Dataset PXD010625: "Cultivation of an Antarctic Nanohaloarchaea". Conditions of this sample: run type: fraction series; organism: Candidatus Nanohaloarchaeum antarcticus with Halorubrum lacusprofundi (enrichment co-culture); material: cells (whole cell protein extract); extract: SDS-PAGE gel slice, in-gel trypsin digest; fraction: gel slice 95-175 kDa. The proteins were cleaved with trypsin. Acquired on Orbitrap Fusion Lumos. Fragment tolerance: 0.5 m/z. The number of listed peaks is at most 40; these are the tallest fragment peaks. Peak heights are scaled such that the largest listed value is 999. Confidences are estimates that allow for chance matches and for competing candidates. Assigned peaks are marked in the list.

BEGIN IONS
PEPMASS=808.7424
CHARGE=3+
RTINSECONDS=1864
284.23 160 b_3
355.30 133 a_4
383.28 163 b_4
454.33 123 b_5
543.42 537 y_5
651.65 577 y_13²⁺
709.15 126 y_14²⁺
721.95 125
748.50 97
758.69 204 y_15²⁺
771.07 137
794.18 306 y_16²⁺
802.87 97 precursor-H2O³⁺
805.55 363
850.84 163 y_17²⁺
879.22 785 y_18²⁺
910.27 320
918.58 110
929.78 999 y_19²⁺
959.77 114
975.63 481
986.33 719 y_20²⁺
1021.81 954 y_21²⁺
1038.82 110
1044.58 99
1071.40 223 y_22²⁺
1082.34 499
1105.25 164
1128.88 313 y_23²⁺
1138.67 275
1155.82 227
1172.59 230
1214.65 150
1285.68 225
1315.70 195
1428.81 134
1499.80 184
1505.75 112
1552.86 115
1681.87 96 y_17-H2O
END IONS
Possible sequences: {"APDVALTGLAVDGSGGQTRDPEAAR": "99%"}
Precursor mass error: +0.5 ppm | Matched intensity: 60%